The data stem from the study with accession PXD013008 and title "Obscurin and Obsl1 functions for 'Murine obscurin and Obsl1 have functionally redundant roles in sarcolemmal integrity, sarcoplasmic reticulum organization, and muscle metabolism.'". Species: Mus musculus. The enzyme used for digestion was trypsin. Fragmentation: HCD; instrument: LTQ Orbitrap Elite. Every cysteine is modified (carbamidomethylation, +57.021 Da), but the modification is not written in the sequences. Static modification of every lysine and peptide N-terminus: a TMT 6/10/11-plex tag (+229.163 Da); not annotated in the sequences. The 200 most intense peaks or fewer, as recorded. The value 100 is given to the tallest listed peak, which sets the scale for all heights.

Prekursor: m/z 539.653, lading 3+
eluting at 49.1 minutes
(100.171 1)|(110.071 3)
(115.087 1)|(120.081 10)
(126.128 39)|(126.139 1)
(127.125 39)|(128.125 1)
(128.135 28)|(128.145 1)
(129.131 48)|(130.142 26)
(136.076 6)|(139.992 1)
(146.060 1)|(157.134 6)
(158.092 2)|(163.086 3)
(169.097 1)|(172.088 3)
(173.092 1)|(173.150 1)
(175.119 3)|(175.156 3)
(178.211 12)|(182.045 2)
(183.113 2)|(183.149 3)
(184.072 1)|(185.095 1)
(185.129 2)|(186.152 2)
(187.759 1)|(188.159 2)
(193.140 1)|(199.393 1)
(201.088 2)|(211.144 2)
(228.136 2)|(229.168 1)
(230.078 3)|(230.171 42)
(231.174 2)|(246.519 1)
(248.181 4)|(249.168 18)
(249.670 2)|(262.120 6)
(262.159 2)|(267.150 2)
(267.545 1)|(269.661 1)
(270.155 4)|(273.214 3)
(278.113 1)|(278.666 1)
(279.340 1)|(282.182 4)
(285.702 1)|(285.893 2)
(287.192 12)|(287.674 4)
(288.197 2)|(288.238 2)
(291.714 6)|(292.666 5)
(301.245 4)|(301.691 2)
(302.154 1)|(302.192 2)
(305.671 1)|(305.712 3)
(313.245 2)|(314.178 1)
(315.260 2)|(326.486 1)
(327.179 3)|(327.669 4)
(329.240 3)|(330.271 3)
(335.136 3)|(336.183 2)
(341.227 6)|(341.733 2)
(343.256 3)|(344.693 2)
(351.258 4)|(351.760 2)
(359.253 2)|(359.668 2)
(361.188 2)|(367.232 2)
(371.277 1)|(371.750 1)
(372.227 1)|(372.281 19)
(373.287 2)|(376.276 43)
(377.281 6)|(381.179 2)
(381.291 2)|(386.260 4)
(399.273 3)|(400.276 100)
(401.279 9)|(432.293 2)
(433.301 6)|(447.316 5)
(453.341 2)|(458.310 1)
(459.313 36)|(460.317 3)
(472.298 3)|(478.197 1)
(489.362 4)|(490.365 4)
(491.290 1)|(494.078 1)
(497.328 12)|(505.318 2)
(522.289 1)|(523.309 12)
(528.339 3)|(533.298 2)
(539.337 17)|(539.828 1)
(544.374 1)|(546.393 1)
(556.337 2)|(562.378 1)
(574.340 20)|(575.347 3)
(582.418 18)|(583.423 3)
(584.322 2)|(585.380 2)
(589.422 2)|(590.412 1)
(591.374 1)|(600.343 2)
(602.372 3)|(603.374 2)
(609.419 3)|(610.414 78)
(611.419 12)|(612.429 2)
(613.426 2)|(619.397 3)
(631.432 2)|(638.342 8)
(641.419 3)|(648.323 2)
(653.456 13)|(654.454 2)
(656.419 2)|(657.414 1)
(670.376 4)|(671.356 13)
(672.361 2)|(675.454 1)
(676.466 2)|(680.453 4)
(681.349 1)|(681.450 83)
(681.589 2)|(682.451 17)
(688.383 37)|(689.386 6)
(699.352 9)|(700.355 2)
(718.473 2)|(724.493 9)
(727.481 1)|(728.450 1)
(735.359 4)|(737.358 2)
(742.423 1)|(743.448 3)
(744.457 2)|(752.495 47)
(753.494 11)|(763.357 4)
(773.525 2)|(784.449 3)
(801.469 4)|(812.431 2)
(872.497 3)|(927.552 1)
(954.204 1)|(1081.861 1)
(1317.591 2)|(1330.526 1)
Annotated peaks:
* 376.276 = y1 +K
* 523.309 = y2 +M(ox)
* 262.159 = y2^2
* 638.342 = y3 +D
* 287.192 = b1 +G
* 400.276 = b2 +L
* 497.328 = b3 +P
* 610.414 = b4 +I
* 681.450 = b5 +A
* 752.495 = b6 +A
* 359.253 = y1-NH3
* 459.313 = y2-CH4SO
* 574.340 = y3-CH4SO
* 688.383 = y4-CH4SO
* 735.359 = y4-NH3
* 801.469 = y5-CH4SO
* 600.343 = y9-H2O^2
* 372.281 = a2
* 582.418 = a4
* 653.456 = a5
* 724.493 = a6
* 157.134 = internal IA-CO
* 183.149 = internal LP-CO
* 185.129 = internal IA
* 211.144 = internal LP
* 228.136 = internal IN
* 230.078 = internal ND
* 282.182 = internal PIA
* 230.171 = cleaved tag
* 126.128 = tag reporter
* 127.125 = tag reporter
* 128.125 = tag reporter
* 128.135 = tag reporter
* 129.131 = tag reporter
* 130.142 = tag reporter
* 231.174 = cleaved tag M+1
* 288.197 = b1 M+1
* 373.287 = a2 M+1
* 377.281 = y1 M+1
* 401.279 = b2 M+1
* 460.317 = y2-CH4SO M+1
* 575.347 = y3-CH4SO M+1
* 583.423 = a4 M+1
* 611.419 = b4 M+1
* 654.454 = a5 M+1
* 682.451 = b5 M+1
* 689.386 = y4-CH4SO M+1
* 753.494 = b6 M+1
Top candidate: GLPIAAINDM(ox)K (confidence 0.99)
Molecular formula: C66[13C]8H127N15[15N]2O20S | Theoretical neutral mass: 1615.9373 Da | Matched intensity: 70% | Protein: Mitochondrial pyruvate carrier 1 (Mpc1, P63030) | Position in protein: 35-45 | Species: Mus musculus | Precursor neutral mass: 1615.937 Da | Termini: one end was not made by the enzyme | Residues whose order the peaks leave open: I7-N8